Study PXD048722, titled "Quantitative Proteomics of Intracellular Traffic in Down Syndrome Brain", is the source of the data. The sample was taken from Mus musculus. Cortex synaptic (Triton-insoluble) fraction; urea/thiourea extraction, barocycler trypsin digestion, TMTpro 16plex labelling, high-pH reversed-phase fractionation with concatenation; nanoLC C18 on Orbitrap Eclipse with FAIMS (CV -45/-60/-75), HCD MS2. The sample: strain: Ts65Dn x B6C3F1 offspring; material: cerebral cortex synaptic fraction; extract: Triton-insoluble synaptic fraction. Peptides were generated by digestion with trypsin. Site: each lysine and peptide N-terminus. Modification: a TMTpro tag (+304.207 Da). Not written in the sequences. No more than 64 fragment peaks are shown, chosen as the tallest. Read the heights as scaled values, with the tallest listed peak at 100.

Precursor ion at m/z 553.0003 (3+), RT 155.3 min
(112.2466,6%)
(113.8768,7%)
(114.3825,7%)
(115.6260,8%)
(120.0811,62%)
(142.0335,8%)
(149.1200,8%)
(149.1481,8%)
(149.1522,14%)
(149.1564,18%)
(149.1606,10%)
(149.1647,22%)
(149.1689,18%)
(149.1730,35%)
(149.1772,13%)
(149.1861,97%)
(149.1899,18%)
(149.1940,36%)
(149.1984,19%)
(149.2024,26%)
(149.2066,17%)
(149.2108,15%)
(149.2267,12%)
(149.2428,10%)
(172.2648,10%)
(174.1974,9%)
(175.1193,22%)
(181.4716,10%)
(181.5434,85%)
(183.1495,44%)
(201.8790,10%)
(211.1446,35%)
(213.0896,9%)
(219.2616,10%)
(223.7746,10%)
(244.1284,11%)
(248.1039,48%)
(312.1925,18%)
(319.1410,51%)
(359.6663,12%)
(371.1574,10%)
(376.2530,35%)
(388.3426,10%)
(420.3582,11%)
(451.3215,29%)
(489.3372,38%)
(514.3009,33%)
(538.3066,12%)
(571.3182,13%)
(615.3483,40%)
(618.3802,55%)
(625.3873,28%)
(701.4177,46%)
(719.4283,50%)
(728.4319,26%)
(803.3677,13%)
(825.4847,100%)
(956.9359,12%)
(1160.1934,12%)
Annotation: y7 = 825.4847 | b3 = 618.3802 | b4 = 719.4283 | b4-H2O = 701.4177 | y5 = 615.3483 | b2 = 489.3372 | b1 = 376.2530 | y4 = 514.3009 | y6 = 728.4319 | y1 = 175.1193 | internal-TIP = 312.1925
Rank 1: ALETIPITPIER - 99%
Molecular formula: C69[13C]7H130N16[15N]2O22
Calculated mass: 1655.9783 Da
Intensity explained: 32%
Bond coverage: 9 of 11
Protein: Bridge-like lipid transfer protein family member 1 (Bltp1, A2AAE1)
Residues: 3989-4000
Residues whose order the peaks leave open: P9-E11